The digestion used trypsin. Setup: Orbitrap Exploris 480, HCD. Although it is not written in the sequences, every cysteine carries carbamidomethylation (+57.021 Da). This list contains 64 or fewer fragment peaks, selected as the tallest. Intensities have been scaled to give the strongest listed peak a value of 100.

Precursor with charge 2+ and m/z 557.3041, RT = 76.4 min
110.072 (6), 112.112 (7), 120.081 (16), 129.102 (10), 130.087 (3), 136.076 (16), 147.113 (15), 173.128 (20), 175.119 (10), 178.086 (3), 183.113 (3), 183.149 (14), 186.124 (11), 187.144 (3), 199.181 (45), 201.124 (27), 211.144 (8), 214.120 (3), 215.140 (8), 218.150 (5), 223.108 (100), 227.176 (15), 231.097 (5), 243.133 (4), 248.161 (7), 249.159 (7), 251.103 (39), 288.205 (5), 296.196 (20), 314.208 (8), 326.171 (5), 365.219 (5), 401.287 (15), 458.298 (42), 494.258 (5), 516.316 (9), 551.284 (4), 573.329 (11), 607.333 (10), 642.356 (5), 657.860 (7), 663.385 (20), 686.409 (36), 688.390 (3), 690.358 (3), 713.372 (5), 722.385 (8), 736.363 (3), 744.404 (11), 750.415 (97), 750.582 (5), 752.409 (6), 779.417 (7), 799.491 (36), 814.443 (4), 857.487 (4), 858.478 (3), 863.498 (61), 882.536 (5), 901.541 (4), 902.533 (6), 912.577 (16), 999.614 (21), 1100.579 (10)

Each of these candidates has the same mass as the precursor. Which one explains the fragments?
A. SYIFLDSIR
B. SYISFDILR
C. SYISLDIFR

Result: B, SYISFDILR. Matches among the b and y ions: 5 for A, 8 for B and 5 for C.

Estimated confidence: 99%
Marked peaks: 120.081 -> immonium F | 136.076 -> immonium Y | 175.119 -> y1+ | 199.181 -> int. IL-CO | 223.108 -> a2+ | 227.176 -> int. IL | 251.103 -> b2+ | 288.205 -> y2+ | 401.287 -> y3+ | 516.316 -> y4+ | 663.385 -> y5+ | 750.415 -> y6+ | 863.498 -> y7+
Probable co-eluting peptide: ISIILDPLTK (2+, m/z 556.85): 147.113 -> y1+ | 201.124 -> b2+ | 248.161 -> y2+ | 314.208 -> b3+ | 458.298 -> y4+ | 573.329 -> y5+ | 686.409 -> y6+ | 799.491 -> y7+ | 912.577 -> y8+ | 999.614 -> y9+